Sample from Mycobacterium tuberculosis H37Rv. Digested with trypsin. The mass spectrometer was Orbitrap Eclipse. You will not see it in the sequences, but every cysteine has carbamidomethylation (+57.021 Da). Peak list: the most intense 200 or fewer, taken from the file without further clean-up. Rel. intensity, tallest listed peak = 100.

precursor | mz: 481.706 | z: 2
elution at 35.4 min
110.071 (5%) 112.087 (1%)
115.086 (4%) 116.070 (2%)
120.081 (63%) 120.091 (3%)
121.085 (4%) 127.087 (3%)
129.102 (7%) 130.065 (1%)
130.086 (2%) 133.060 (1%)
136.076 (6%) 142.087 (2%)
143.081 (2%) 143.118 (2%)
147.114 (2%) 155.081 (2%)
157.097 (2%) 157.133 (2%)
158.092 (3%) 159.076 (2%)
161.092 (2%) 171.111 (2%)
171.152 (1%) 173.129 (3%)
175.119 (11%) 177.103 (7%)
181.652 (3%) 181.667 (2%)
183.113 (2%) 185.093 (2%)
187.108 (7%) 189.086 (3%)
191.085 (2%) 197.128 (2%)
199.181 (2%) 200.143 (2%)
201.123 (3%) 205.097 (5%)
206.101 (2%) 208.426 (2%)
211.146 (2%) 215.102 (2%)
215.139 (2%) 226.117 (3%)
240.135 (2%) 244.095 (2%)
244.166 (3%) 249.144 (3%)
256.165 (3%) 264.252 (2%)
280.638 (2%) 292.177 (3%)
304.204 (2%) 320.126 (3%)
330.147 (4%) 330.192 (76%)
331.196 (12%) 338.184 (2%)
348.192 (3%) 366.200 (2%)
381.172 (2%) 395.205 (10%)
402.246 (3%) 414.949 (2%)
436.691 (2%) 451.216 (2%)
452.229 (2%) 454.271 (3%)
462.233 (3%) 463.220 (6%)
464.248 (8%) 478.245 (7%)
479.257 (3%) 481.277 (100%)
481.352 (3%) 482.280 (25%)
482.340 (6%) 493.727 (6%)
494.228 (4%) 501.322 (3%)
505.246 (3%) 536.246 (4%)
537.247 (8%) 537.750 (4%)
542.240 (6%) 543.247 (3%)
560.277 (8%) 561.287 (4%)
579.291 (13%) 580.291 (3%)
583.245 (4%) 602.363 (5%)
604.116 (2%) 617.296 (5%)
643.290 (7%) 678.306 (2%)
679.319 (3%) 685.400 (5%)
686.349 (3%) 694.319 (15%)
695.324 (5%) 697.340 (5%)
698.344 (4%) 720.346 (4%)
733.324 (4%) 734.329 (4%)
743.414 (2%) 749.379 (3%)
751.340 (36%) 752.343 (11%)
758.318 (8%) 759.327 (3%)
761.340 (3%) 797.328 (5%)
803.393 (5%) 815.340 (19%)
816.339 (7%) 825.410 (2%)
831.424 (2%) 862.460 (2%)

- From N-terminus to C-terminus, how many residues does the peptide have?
  It has 8 residues.

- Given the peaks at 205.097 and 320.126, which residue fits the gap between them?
  The match is aspartate (D): gap 115.029, residue mass 115.027.

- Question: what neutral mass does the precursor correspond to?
  961.397 Da, found by subtracting 1.00728 from the m/z and multiplying the difference by 2.

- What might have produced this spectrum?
    FGDTM(ox)GYR, 99%

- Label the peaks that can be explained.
  immonium R-NH3 (112.087); immonium F (120.081); immonium F 13C (121.085); immonium Y (136.076); y1-NH3 (158.092); y1 (175.119); a2 (177.103); b2 (205.097); b2 13C (206.101); b3 (320.126); y2 (338.184); y3 (395.205); y4-CH4SO (478.245); y4 (542.240); y4 13C (543.247); y5-CH4SO (579.291); y5-CH4SO 13C (580.291); y5 (643.290); y6-CH4SO (694.319); y6-CH4SO 13C (695.324); y7-CH4SO (751.340); y7-CH4SO 13C (752.343); y6 (758.318); y6 13C (759.327); y7-H2O (797.328); y7 (815.340); y7 13C (816.339)

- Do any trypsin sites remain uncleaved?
  Missed cleavages: none.

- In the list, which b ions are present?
  b2 and b3.